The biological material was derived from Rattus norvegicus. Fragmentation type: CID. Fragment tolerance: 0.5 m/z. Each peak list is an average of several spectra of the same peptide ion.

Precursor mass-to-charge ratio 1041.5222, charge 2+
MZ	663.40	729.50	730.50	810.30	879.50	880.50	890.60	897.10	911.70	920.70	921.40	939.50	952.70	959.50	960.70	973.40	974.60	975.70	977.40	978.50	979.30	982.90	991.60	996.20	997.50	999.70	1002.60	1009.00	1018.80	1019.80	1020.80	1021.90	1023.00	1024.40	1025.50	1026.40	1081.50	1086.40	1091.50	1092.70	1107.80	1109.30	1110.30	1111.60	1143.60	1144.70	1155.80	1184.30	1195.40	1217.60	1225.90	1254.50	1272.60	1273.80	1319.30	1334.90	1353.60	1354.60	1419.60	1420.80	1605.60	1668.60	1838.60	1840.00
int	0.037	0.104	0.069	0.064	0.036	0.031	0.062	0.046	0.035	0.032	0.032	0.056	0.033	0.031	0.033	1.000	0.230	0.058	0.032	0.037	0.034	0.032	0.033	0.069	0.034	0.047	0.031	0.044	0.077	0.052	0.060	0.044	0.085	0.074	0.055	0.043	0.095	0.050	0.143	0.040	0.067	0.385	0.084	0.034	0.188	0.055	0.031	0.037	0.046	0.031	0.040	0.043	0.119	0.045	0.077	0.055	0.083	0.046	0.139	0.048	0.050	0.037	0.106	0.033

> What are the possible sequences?
PDYTWFEGIPFPAFGIPK - high, 99%

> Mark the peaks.
729.50 -> y7 | 973.40 -> y9 | 1086.40 -> y10 | 1143.60 -> y11 | 1272.60 -> y12 | 1419.60 -> y13 | 810.30 -> b6 | 996.20 -> b8 | 1109.30 -> b9 | 1353.60 -> b11 | 1668.60 -> b14 | 1838.60 -> b16 | 1254.50 -> y12-H2O | 921.40 -> b7-H2O | 978.50 -> b8-H2O | 1091.50 -> b9-H2O | 1081.50 -> a9 | 974.60 -> y9 13C | 1092.70 -> b9-H2O 13C | 1110.30 -> b9 13C | 1144.70 -> y11 13C | 1354.60 -> b11 13C

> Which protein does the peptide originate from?
Sulfotransferase 2A6 (Sult2a6, P22789), residues 2 to 19.

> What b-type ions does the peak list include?
b6, b8, b9, b11, b14 and b16.